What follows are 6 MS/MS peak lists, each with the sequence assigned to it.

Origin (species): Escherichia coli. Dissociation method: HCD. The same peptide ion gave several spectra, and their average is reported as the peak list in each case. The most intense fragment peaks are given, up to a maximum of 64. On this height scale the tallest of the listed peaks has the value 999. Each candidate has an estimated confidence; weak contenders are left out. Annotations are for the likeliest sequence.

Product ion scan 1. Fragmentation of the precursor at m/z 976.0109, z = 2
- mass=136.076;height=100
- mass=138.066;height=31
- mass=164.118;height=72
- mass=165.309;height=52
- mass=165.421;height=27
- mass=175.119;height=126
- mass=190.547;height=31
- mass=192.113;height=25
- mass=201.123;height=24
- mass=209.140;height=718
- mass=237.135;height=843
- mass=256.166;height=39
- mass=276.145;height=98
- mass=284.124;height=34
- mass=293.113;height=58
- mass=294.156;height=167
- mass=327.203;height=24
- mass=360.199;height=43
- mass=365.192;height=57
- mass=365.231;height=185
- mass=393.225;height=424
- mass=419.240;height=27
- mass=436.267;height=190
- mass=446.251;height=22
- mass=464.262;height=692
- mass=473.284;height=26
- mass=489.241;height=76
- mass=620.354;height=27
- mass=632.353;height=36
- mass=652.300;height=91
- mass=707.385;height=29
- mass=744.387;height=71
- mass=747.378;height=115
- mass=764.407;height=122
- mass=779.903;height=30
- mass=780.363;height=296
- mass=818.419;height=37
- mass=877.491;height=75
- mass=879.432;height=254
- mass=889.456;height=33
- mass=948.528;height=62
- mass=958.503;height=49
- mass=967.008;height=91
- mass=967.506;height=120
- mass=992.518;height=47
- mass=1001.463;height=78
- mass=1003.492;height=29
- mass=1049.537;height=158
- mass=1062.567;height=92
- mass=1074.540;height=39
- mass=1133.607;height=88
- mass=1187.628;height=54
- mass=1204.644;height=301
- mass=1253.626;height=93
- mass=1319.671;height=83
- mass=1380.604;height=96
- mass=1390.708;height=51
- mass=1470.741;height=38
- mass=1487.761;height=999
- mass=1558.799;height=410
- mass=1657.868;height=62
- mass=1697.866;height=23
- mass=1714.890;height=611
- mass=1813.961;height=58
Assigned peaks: y1+ at 175.119 | y3+ at 360.199 | y4+ at 473.284 | y5+ at 620.354 | y6+ at 707.385 | y7+ at 764.407 | y8+ at 877.491 | y9+ at 948.528 | y10+ at 1062.567 | y11+ at 1133.607 | y12+ at 1204.644 | y13+ at 1319.671 | y14+ at 1390.708 | y15+ at 1487.761 | y15++ at 744.387 | y16+ at 1558.799 | y16++ at 779.903 | y17+ at 1657.868 | y18+ at 1714.890 | y19+ at 1813.961 | b2+ at 237.135 | b3+ at 294.156 | b4+ at 393.225 | b5+ at 464.262 | b7+ at 632.353 | b8+ at 747.378 | b9+ at 818.419 | b10+ at 889.456 | b11+ at 1003.492 | b12+ at 1074.540 | b13+ at 1187.628 | y15-NH3+ at 1470.741 | y18-NH3+ at 1697.866 | b3-H2O+ at 276.145 | b5-H2O+ at 446.251 | a2+ at 209.140 | a4+ at 365.231 | a5+ at 436.267 | p-H2O++ at 967.008 | p-NH3++ at 967.506 | VGV internal at 256.166 | PAD internal at 284.124 | VGVA internal at 327.203
Rank 1: HVGVAPADAANALGSFINAR
How sure: 0.99
Next best: -
Protein: UDP-N-acetylmuramate--L-alanyl-gamma-D-glutamyl-meso-2,6-diaminoheptandioate ligase (mpl, P37773)
Protein's organism: Escherichia coli

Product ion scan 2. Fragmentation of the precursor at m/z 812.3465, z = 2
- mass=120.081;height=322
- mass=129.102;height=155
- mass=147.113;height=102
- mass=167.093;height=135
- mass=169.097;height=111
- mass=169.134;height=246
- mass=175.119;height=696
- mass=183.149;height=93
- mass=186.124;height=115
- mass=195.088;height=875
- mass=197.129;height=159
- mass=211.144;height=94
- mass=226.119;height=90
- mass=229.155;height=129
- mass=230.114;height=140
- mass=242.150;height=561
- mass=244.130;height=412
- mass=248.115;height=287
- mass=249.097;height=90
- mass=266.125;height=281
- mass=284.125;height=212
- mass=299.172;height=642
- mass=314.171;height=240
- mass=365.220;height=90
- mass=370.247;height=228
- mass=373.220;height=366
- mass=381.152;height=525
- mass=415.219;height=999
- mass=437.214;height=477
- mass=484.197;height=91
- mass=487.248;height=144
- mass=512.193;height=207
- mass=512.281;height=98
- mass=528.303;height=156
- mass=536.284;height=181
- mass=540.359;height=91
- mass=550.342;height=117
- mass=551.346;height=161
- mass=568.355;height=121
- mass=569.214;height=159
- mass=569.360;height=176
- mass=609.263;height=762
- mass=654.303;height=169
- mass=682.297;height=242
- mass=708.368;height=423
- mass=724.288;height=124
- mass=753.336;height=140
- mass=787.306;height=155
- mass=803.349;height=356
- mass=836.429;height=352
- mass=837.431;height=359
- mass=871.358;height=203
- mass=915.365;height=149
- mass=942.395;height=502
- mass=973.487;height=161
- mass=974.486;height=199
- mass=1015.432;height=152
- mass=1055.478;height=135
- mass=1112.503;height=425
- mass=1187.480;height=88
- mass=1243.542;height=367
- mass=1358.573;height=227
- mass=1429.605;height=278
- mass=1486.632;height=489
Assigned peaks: y1+ at 175.119 | y3+ at 437.214 | y5+ at 609.263 | y6+ at 724.288 | y7+ at 871.358 | y8+ at 942.395 | y9+ at 1055.478 | y10+ at 1112.503 | y11+ at 1243.542 | y12+ at 1358.573 | y13+ at 1429.605 | y14+ at 1486.632 | b2+ at 195.088 | b3+ at 266.125 | b4+ at 381.152 | b5+ at 512.193 | b6+ at 569.214 | b7+ at 682.297 | b8+ at 753.336 | b10+ at 1015.432 | b12+ at 1187.480 | b3-H2O+ at 248.115 | a2+ at 167.093 | a5+ at 484.197 | a7+ at 654.303 | p-H2O++ at 803.349 | GIA internal at 242.150 | immonium F at 120.081
Rank 1: HGADMGIAFDGDFDR
How sure: 0.99
Next best: -
Protein: Phosphomannomutase (manB, P24175)
Protein's organism: Escherichia coli

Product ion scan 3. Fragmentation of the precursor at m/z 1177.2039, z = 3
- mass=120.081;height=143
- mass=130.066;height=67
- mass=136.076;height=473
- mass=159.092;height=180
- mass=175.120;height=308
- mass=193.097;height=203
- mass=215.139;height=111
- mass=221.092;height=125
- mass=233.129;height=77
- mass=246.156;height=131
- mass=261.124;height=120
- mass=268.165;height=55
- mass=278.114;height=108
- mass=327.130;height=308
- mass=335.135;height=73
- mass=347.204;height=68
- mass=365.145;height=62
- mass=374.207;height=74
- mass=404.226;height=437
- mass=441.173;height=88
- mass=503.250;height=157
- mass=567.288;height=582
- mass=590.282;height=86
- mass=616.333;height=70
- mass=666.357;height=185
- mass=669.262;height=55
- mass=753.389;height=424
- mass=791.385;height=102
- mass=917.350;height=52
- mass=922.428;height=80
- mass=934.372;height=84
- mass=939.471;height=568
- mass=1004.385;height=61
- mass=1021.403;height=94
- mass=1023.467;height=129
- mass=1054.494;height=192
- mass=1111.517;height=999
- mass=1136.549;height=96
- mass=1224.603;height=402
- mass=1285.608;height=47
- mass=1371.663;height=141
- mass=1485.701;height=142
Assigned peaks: y1+ at 175.120 | y2+ at 246.156 | y3+ at 347.204 | y4+ at 404.226 | y5+ at 567.288 | y6+ at 666.357 | y7+ at 753.389 | y8+ at 939.471 | y9+ at 1054.494 | y10+ at 1111.517 | y11+ at 1224.603 | y12+ at 1371.663 | y13+ at 1485.701 | b2+ at 221.092 | b3+ at 335.135 | b8+ at 934.372 | b9+ at 1021.403 | b8-NH3+ at 917.350 | b9-NH3+ at 1004.385 | a2+ at 193.097 | PY-CO internal at 233.129 | PY internal at 261.124 | YN internal at 278.114 | PND internal at 327.130 | SYN internal at 365.145 | PYL internal at 374.207 | NPND internal at 441.173 | PYLE internal at 503.250 | PYLEL internal at 616.333 | immonium F at 120.081 | immonium Y at 136.076 | immonium W at 159.092
Rank 1: GYNPNDSWSPYLELSASYNFLGDWSVYGTAR
How sure: 0.99
Next best: -
Protein: MltA-interacting protein (mipA, P0A908)
Protein's organism: Escherichia coli

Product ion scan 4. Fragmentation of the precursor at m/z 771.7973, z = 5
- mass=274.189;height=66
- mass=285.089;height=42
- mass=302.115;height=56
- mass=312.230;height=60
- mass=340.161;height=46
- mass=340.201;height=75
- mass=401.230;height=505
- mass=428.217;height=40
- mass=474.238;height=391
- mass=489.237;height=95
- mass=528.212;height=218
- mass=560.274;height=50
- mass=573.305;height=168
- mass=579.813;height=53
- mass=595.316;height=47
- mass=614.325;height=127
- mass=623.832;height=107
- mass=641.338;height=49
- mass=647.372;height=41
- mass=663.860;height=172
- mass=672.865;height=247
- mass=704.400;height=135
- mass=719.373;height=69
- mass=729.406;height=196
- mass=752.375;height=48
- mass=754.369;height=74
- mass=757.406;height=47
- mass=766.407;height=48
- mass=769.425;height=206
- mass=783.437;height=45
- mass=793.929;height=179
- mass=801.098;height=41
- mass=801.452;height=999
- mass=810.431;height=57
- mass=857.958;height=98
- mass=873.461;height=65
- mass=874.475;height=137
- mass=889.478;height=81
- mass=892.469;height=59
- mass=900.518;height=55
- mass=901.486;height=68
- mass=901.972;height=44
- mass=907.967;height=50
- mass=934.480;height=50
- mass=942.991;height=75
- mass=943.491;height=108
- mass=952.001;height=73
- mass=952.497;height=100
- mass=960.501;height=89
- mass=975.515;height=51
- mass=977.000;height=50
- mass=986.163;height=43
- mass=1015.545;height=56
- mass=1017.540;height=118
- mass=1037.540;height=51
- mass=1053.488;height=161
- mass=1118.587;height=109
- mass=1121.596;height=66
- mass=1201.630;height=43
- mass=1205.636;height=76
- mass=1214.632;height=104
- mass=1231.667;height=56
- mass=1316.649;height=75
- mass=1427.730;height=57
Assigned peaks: y6+ at 647.372 | y7+ at 704.400 | y8+ at 801.452 | y8++ at 401.230 | y9+ at 900.518 | y10+ at 1015.545 | y11+ at 1201.630 | y13+ at 1427.730 | y17++ at 977.000 | b11++ at 579.813 | b13++ at 672.865 | b14++ at 729.406 | b15++ at 793.929 | b16++ at 857.958 | b17++ at 901.486 | b18++ at 952.001 | b21++ at 1121.596 | b22++ at 1214.632 | y8-H2O+ at 783.437 | b12-H2O++ at 614.325 | b13-H2O++ at 663.860 | b17-H2O++ at 892.469 | b18-H2O++ at 942.991 | b18-NH3++ at 943.491 | b22-H2O++ at 1205.636 | WD internal at 302.115 | PGGQ internal at 340.161 | PNK internal at 340.201 | PEWD internal at 528.212 | PNKWPE internal at 752.375 | b18++ iso1 at 952.497
Rank 1: HNLRAPLANNGSVLEQSTPNKWPEWDVPGGQLTTK
How sure: 0.90
Next best: -
Protein: Glucose-1-phosphatase (agp, P19926)
Protein's organism: Escherichia coli

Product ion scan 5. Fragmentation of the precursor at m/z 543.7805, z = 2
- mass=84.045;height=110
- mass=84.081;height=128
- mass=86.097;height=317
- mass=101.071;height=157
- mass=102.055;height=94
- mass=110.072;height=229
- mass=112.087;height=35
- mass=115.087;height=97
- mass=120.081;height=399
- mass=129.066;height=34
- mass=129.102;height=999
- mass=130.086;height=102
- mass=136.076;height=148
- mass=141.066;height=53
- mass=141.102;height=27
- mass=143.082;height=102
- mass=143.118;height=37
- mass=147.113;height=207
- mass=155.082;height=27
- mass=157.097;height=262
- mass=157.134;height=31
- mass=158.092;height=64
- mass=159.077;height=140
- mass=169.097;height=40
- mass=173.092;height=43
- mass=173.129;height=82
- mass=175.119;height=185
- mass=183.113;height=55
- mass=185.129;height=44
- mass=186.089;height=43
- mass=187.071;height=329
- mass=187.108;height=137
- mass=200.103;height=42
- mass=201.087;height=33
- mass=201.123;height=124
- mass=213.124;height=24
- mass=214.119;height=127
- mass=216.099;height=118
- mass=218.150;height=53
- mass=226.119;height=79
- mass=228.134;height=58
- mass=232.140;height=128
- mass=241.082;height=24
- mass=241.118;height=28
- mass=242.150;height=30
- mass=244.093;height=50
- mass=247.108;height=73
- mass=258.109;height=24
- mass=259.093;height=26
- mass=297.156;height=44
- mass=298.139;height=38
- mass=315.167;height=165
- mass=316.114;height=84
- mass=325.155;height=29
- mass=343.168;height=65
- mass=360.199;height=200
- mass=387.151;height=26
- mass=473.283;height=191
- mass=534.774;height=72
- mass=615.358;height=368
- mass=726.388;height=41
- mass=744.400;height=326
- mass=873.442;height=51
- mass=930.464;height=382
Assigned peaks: y1+ at 175.119 | y2+ at 232.140 | y3+ at 360.199 | y4+ at 473.283 | y6+ at 615.358 | y7+ at 744.400 | y8+ at 873.442 | y9+ at 930.464 | b2+ at 157.097 | b3+ at 214.119 | y1-NH3+ at 158.092 | y7-H2O+ at 726.388 | a2+ at 129.102 | p-H2O++ at 534.774 | AA-CO internal at 115.087 | AA internal at 143.082 | AI-CO internal at 157.134 | GE-CO internal at 159.077 | EA-CO internal at 173.092 | AI internal at 185.129 | QG internal at 186.089 | GE internal at 187.071 | EA internal at 201.087 | EE-H2O internal at 241.082 | IQ internal at 242.150 | EE internal at 259.093 | GEE internal at 316.114 | GEEA internal at 387.151 | immonium E-H2O at 84.045 | immonium L/I at 86.097 | immonium Q at 101.071 | immonium E at 102.055 | immonium R-NH3 at 112.087
Rank 1: GVGEEAAIQGR
How sure: 0.99
Next best: -
Protein: Chaperonin GroEL (groEL, P0A6F5)
Protein's organism: Escherichia coli

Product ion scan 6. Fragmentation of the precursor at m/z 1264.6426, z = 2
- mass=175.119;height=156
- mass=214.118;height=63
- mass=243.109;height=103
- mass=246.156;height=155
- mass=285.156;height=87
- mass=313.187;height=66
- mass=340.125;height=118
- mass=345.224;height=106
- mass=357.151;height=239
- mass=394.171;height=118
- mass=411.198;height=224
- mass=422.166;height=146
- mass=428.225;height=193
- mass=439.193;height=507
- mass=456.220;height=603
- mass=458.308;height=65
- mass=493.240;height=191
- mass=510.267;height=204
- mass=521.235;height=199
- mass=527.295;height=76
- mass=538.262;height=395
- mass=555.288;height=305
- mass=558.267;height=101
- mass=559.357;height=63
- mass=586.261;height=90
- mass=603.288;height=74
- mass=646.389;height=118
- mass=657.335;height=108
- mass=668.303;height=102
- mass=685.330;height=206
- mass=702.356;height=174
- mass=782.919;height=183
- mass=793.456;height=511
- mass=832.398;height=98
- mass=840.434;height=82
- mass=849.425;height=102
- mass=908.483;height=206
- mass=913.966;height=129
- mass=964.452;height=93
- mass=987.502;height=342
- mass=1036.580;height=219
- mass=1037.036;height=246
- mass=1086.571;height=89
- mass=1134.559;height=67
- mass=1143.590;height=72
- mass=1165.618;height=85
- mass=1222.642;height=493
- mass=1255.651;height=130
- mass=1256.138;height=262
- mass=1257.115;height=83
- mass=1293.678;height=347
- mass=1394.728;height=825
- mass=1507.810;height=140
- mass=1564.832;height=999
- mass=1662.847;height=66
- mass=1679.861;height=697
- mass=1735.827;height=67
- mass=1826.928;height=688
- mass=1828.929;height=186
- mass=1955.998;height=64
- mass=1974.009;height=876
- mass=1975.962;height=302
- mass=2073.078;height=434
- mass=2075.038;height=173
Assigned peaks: y1+ at 175.119 | y2+ at 246.156 | y3+ at 345.224 | y4+ at 458.308 | y5+ at 559.357 | y6+ at 646.389 | y7+ at 793.456 | y8+ at 908.483 | y9+ at 1036.580 | y10+ at 1165.618 | y11+ at 1222.642 | y12+ at 1293.678 | y13+ at 1394.728 | y14+ at 1507.810 | y15+ at 1564.832 | y15++ at 782.919 | y16+ at 1679.861 | y16++ at 840.434 | y17+ at 1826.928 | y17++ at 913.966 | y18+ at 1974.009 | y18++ at 987.502 | y19+ at 2073.078 | y19++ at 1037.036 | y20++ at 1086.571 | y21++ at 1143.590 | b3+ at 243.109 | b4+ at 357.151 | b5+ at 456.220 | b6+ at 555.288 | b7+ at 702.356 | b8+ at 849.425 | b9+ at 964.452 | b11+ at 1134.559 | b17+ at 1735.827 | y16-NH3+ at 1662.847 | y18-H2O+ at 1955.998 | b4-NH3+ at 340.125 | b5-NH3+ at 439.193 | b6-NH3+ at 538.262 | b7-NH3+ at 685.330 | b8-NH3+ at 832.398 | a5+ at 428.225 | a6+ at 527.295 | p-NH3++ at 1256.138 | NV internal at 214.118 | ANV internal at 285.156 | NVV internal at 313.187
Rank 1: GNANVVFFDGITAGEKDFSTLVAR
How sure: 0.99
Next best: -
Protein: Leu/Ile/Val-binding protein (livJ, P0AD96)
Protein's organism: Escherichia coli